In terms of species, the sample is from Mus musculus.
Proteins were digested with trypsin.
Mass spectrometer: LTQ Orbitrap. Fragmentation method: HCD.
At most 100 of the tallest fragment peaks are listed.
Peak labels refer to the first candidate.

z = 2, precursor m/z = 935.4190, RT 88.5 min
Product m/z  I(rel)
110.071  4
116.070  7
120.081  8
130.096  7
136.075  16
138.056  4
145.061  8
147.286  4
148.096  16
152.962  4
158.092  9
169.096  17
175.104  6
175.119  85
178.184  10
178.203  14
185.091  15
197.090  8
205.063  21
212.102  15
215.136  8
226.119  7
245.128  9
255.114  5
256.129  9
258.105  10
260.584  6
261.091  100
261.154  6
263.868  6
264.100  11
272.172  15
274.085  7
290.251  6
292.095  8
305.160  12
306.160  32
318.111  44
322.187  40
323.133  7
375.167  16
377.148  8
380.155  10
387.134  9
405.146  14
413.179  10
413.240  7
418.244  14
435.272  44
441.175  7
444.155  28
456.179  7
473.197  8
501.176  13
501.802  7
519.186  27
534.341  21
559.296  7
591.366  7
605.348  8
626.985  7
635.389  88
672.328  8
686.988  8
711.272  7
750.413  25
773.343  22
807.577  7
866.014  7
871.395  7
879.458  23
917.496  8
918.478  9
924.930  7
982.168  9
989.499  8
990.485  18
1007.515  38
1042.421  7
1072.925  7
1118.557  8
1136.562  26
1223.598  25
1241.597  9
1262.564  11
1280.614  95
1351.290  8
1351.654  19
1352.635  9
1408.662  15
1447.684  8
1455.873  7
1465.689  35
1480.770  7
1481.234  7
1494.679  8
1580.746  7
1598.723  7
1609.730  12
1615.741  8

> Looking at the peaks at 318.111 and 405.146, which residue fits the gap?
Gap 87.035: serine (S), residue mass 87.032.

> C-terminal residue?
Arginine (R).

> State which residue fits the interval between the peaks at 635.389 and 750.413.
Difference 115.024, in line with aspartate (D) (residue mass 115.027).

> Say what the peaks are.
  175.12 y1 +R
  322.19 y2 +F
  435.27 y3 +L
  534.34 y4 +V
  635.39 y5 +T
  750.41 y6 +D
  879.46 y7 +E
  1007.52 y8 +Q
  1136.56 y9 +E
  1223.60 y10 +S
  1280.61 y11 +G
  1351.65 y12 +A
  1408.66 y13 +G
  1465.69 y14 +G
  1609.73 y16 +GS
  261.09 b2 +[+42.0106]-AM[+15.9949]
  318.11 b3 +G
  405.15 b4 +S
  519.19 b6 +GG
  158.09 y1-NH3
  305.16 y2-NH3
  418.24 y3-NH3
  989.50 y8-H2O
  990.49 y8-NH3
  1118.56 y9-H2O
  1447.68 y14-H2O
  197.09 b2-CH4SO
  387.13 b4-H2O
  444.16 b5-H2O
  501.18 b6-H2O
  377.15 a4
  145.06 internal GS
  205.06 internal M[+15.9949]G
  274.09 internal M[+15.9949]GS-H2O
  292.10 internal M[+15.9949]GS
  120.08 immonium F

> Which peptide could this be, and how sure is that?
#1 [+42.0106]-AM[+15.9949]GSGGAGSEQEDTVLFR, 99%

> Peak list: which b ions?
b2, b3, b4 and b6.